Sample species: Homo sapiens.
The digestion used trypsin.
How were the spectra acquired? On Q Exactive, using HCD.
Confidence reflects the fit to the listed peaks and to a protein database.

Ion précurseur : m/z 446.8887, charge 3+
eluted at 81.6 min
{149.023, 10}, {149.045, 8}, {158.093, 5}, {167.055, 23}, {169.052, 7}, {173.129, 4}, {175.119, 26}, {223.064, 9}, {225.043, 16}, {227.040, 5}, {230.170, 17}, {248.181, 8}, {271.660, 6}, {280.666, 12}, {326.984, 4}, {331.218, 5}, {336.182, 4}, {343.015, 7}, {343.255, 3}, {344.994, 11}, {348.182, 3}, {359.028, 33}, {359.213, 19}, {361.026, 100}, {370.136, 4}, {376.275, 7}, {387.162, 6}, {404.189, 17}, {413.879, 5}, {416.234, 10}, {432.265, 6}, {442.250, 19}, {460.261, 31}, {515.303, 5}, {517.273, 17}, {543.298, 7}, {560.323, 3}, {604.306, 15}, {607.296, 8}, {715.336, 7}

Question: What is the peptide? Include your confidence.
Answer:
1) [+229.1629]-ETM[+15.9949]QSLNDR (0.99)

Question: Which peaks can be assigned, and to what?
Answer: {"b2": 460.261, "y1": 175.119, "b1": 359.213, "b2-H2O": 442.250, "y3": 404.189, "whole tag": 230.170, "y4": 517.273, "y5": 604.306, "b3": 607.296, "y6-NH3": 715.336, "b3-CH4SO": 543.298, "a2": 432.265, "y3-NH3": 387.162, "a1": 331.218, "y1-NH3": 158.093}

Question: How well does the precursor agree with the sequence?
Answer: m/z calculated: 446.8889. Resulting error: -0.4 ppm.

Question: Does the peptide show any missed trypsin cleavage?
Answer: No site was missed.

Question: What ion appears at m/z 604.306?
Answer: The annotation at m/z 604.306 is y5, which stands for the last 5 residues (SLNDR), charge 1+.